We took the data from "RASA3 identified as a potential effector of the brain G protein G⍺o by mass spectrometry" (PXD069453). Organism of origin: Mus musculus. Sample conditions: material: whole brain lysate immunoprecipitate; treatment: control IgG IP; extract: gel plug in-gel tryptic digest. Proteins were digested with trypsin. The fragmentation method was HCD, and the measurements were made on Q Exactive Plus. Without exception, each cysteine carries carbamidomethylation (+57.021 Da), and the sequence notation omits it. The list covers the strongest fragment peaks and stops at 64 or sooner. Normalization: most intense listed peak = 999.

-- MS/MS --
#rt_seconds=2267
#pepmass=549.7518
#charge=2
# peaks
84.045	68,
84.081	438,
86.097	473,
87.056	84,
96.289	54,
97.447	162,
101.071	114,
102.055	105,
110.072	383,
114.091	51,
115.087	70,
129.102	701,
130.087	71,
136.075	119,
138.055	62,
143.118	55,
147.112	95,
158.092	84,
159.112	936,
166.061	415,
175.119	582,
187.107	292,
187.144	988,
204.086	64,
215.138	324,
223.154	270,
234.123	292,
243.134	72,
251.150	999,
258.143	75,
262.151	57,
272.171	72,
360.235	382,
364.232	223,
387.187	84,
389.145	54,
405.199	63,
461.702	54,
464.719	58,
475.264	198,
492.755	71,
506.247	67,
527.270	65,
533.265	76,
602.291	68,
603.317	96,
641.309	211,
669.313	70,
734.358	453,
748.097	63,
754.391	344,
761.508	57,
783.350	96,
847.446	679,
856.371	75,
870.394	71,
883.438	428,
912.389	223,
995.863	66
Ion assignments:
147.112  y1
405.199  y3
506.247  y4
669.313  y5
783.350  y6
912.389  y7
187.107  b2
129.102  y1-H2O
130.087  y1-NH3
258.143  y2-H2O
387.187  y3-H2O
159.112  a2
84.045  E-H2O immonium
84.081  K-NH3 immonium
87.056  N immonium
102.055  E immonium
136.075  Y immonium
Shortlist:
#1 SVENYTEEK (0.99)
Modified residues: none | Formula: C46H71N11O20 | Calculated mass: 1097.4877 Da | Backbone bonds with an ion: 6 of 8 | Source protein: Protein bicaudal D homolog 1 (Bicd1, Q8BR07) | Protein positions: 444-452 | Taxon: Mus musculus | Neutral mass: 1097.489 Da | Order not fixed by the main ion series: S1-V2